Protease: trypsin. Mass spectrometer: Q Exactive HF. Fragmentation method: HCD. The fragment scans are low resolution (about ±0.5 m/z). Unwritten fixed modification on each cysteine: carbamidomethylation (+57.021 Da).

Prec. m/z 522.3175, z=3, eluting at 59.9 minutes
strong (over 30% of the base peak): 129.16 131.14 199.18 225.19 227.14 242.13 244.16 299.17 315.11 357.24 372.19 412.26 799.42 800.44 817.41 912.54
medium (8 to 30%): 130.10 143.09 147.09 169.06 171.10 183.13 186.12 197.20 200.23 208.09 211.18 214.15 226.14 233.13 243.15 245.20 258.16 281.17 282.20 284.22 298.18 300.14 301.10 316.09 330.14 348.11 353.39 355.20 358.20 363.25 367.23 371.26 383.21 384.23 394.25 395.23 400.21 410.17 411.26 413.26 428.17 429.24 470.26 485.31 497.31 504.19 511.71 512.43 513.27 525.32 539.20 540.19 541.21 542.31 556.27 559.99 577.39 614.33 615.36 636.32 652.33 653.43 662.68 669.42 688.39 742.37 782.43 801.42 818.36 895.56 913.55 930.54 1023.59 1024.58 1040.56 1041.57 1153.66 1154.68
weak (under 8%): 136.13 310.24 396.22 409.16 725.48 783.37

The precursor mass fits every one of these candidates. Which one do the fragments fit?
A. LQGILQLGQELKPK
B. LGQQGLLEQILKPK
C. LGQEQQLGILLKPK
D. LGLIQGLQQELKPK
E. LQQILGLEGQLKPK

Choice A (LQGILQLGQELKPK). Matched ions (b and y): 19 for A, 11 for B, 10 for C, 11 for D and 13 for E.

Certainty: firm, 99%
Fragment matches: [(129.16, "y1-H2O"), (147.09, "y1"), (214.15, "a2"), (227.14, "y2-NH3"), (242.13, "b2"), (244.16, "y2"), (281.17, "b3-H2O"), (299.17, "b3"), (355.20, "y3-NH3"), (372.19, "y3"), (384.23, "a4 or b7++"), (394.25, "b4-H2O"), (395.23, "b4-NH3"), (396.22, "b4-NH3 M+1"), (400.21, "y7++"), (412.26, "b4 or b8++"), (485.31, "y4"), (497.31, "a5"), (525.32, "b5"), (577.39, "y10++"), (614.33, "y5"), (615.36, "y5 M+1"), (636.32, "b6-NH3"), (653.43, "b6"), (662.68, "y12++"), (725.48, "y6-NH3"), (742.37, "y6"), (799.42, "y7"), (800.44, "y7 M+1"), (912.54, "y8"), (913.55, "y8 M+1"), (1040.56, "y9"), (1041.57, "y9 M+1"), (1153.66, "y10")]